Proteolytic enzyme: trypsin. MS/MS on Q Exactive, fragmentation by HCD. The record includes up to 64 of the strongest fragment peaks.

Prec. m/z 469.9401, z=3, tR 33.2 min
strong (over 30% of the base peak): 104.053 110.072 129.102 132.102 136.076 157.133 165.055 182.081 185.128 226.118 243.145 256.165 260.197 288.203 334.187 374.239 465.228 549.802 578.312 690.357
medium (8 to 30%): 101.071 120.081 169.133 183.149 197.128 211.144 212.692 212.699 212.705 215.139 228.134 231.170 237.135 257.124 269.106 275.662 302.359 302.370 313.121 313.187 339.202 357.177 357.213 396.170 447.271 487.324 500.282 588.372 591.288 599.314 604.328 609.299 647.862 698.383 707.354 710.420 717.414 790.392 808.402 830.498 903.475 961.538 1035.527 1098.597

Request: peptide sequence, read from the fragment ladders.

Converting the precursor at m/z 469.9401 (3+) to neutral mass gives 1406.798 Da.

y-ion series, C-terminus onward, starting at 19.018 (water plus a proton):
y1 132.102: +113.084 = L/I
y2 260.197: +128.095 = K
y3 374.239: +114.042 = N
y4 487.324: +113.085 = L/I
y5 588.372: +101.048 = T
y6 717.414: +129.042 = E
y7 830.498: +113.084 = L/I
y8 961.538: +131.040 = M
y9 1098.597: +137.059 = H
Spacing between the final y ion and MH+: 309.21 = an unread stretch

b series | from N-terminus | start H+ (1.007):
b2 211.144: +210.137 = a gap that could be L/I + P
b4 447.271: +236.127 = a gap that could be H + V
b5 578.312: +131.041 = M

b 211.144 plus y 1098.597 differs from the neutral mass plus two protons by 99.07 = V

Combined: [gap 210.137]VHMLETLNKL. These steps give only the mass of each gap. L stands for leucine or isoleucine, which have the same mass.

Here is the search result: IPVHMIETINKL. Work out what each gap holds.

IP accounts for the 210.137 gap (calc. 210.137).
Calculated mass 1406.796 Da; observed 1406.798 Da.

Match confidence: 99%
Fragment matches: 104.053 (Imm-M), 110.072 (Imm-H), 132.102 (y(1)), 183.149 (a(2)), 211.144 (b(2)), 260.197 (y(2)), 334.187 (int PVH), 357.213 (y(3)-NH3), 374.239 (y(3)), 447.271 (b(4)), 465.228 (int PVHM), 487.324 (y(4)), 549.802 (y(9)^2), 578.312 (b(5)), 588.372 (y(5)), 647.862 (y(11)^2), 707.354 (int PVHMIE), 717.414 (y(6)), 830.498 (y(7)), 903.475 (b(8)-H2O), 961.538 (y(8)), 1098.597 (y(9))